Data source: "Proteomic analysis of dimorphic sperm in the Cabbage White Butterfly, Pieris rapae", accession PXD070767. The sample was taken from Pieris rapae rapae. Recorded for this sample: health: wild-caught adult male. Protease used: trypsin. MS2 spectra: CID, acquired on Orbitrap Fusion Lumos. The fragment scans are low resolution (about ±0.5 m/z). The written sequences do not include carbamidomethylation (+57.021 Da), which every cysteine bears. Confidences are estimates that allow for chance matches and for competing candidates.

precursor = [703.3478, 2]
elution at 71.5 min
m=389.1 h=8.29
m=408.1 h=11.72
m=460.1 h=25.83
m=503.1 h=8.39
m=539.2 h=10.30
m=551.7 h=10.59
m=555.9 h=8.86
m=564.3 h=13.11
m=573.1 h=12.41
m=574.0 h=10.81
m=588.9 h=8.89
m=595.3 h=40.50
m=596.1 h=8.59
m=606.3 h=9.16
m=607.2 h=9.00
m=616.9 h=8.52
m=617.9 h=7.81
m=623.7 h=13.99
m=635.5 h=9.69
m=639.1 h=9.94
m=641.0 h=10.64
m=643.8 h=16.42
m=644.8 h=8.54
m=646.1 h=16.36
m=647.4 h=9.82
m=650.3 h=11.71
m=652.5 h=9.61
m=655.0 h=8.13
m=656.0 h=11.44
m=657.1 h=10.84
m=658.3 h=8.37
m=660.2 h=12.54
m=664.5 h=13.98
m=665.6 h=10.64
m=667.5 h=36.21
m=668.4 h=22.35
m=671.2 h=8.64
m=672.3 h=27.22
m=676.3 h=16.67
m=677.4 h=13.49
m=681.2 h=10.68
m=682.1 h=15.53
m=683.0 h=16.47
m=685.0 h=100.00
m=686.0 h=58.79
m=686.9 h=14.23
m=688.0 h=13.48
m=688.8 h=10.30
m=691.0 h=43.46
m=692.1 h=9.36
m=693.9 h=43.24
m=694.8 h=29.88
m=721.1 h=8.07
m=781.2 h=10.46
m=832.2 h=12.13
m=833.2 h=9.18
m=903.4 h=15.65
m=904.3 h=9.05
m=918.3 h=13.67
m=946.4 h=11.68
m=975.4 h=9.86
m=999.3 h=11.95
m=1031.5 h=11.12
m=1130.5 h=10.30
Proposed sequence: GDMAGAACVLAITR [99%]
Modified residues: only the fixed ones; Chemical formula: C57H100N18O19S2; Precursor error: -3.1 ppm; Matched intensity: 21%; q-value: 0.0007; Measured neutral mass: 1404.681 Da
Fragment assignments:
m/z 389.1: y3
m/z 460.1: y4
m/z 503.1: b6
m/z 551.7: y11^2
m/z 573.1: y5
m/z 672.3: y6
m/z 693.9: parent-18^2
m/z 832.2: y7
m/z 903.4: y8
m/z 904.3: y8 13C
m/z 946.4: b10
m/z 999.3: b11-18
m/z 1031.5: y10
m/z 1130.5: b12